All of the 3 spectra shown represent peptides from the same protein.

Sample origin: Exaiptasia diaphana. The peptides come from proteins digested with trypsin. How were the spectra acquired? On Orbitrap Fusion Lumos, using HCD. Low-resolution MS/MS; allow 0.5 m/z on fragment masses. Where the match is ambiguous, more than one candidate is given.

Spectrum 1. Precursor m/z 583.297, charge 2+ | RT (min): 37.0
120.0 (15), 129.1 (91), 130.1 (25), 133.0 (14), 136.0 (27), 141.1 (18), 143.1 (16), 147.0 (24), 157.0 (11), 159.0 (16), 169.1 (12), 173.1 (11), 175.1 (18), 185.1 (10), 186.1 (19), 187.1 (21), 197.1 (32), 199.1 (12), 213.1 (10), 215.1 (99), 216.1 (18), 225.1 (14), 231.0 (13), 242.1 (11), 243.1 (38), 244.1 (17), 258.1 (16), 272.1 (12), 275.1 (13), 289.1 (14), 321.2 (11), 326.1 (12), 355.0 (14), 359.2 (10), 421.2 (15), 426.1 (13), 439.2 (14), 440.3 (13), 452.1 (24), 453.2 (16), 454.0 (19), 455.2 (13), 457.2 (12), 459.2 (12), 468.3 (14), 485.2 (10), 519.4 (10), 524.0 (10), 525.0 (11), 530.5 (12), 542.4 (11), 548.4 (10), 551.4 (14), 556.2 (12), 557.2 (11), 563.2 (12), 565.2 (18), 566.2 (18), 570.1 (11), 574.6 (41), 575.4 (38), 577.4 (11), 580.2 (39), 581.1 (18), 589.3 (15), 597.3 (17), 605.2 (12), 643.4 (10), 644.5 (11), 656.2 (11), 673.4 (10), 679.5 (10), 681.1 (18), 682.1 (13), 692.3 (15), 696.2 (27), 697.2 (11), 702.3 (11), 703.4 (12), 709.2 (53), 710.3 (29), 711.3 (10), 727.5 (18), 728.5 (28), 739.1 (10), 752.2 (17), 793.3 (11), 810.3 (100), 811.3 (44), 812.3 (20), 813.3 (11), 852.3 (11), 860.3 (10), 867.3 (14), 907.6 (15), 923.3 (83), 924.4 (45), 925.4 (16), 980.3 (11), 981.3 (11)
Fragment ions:
136.0 → immonium Y
157.0 → y1-H2O
175.1 → y1
215.1 → a2
225.1 → b2-H2O
243.1 → b2
289.1 → y2
439.2 → b4-H2O
452.1 → y3
457.2 → b4
563.2 → y4-NH3
574.6 → prec-H2O^2
580.2 → y4
581.1 → y4 13C
692.3 → y5-NH3
696.2 → b6-H2O
709.2 → y5
710.3 → y5 13C
793.3 → y6-NH3
810.3 → y6
811.3 → y6 13C
860.3 → b7-NH3
923.3 → y7
924.4 → y7 13C
Plausible peptides:
- EILTEQYNR	99%

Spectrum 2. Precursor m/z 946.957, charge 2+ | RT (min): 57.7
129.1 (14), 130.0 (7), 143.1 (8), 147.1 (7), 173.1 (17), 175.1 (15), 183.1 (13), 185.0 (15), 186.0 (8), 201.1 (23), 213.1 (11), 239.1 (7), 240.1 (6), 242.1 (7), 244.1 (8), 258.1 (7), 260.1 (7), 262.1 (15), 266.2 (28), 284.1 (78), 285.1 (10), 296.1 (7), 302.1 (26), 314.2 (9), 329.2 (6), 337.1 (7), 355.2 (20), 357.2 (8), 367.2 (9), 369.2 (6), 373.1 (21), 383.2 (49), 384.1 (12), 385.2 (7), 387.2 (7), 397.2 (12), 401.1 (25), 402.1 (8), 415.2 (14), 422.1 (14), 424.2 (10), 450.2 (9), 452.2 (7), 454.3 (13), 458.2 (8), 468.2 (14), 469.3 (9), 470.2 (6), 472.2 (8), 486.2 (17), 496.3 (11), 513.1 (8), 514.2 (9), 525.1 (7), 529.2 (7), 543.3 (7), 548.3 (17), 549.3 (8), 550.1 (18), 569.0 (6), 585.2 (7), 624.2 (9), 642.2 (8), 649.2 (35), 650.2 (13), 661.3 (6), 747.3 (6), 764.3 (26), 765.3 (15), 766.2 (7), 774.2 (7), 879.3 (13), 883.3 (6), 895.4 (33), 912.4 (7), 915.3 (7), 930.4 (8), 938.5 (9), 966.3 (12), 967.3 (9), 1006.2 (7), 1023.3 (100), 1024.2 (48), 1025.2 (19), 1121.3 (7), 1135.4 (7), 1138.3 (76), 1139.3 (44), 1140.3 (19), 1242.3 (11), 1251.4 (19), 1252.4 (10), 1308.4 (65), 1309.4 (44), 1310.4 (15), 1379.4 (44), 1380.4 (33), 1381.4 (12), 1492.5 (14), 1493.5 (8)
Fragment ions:
173.1 → a2
175.1 → y1
183.1 → b2-H2O
201.1 → b2
244.1 → y2-H2O
262.1 → y2
284.1 → b3-H2O
302.1 → b3
373.1 → a4
383.2 → b4-H2O
384.1 → b4-H2O 13C
401.1 → b4
402.1 → b4 13C
422.1 → y3
486.2 → a5
496.3 → b5-H2O
514.2 → b5
550.1 → y4
585.2 → b6
624.2 → b7-H2O
642.2 → b7
649.2 → y5
650.2 → y5 13C
764.3 → y6
765.3 → y6 13C
879.3 → y7
966.3 → y8
967.3 → y8 13C
1006.2 → y9-NH3
1023.3 → y9
1024.2 → y9 13C
1121.3 → y10-NH3
1138.3 → y10
1139.3 → y10 13C
1251.4 → y11
1252.4 → y11 13C
1308.4 → y12
1309.4 → y12 13C
1379.4 → y13
1380.4 → y13 13C
1492.5 → y14
1493.5 → y14 13C
Plausible peptides:
- VTTVIAGLDGSDDVQC[+57.0215]SR	99%

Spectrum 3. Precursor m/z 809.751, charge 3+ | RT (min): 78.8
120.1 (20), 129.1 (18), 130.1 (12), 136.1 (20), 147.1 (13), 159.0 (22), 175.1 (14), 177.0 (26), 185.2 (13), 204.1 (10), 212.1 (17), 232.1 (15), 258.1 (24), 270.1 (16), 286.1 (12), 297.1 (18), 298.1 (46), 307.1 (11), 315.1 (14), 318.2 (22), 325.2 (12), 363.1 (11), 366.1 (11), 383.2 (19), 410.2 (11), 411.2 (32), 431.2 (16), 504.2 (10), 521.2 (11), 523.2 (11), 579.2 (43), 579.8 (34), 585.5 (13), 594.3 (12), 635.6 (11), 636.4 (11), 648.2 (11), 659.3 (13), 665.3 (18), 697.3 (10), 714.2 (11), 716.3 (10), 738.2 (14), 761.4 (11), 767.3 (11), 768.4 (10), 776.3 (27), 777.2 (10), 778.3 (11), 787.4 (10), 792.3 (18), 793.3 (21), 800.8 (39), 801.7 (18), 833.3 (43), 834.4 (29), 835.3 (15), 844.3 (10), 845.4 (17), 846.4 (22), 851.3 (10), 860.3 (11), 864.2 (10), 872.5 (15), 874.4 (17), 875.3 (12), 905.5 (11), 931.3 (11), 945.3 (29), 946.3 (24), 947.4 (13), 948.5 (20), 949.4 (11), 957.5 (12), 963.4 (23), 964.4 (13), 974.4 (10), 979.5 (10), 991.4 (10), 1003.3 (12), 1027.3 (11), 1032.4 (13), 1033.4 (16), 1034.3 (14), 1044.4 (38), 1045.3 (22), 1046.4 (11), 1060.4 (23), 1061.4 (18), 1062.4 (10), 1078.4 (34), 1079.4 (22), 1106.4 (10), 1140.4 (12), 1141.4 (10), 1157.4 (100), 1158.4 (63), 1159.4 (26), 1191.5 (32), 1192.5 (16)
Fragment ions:
136.1 → immonium Y
147.1 → y1
307.1 → y2
579.2 → y12^2
635.6 → y13^2 or b12^2
648.2 → y5
776.3 → y7
833.3 → y8
834.4 → y8 13C
874.4 → b8
875.3 → b8 13C
945.3 → b9
1003.3 → y10
1027.3 → b10-NH3
1044.4 → b10
1045.3 → b10 13C
1060.4 → y11
1061.4 → y11 13C
1140.4 → b11-NH3 or y12-NH3
1157.4 → y12 or b11
Plausible peptides:
- AIEQGPYDAVILPGGLGGANNLC[+57.0215]K	99%

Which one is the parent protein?
DJ-1/PfpI domain-containing protein (A0A913WWW5).

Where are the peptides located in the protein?
VTTVIAGLDGSDDVQCSR (33-50), AIEQGPYDAVILPGGLGGANNLCK (63-86), EILTEQYNR (92-100).

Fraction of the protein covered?
Out of 188 residues, 51; that is 27%.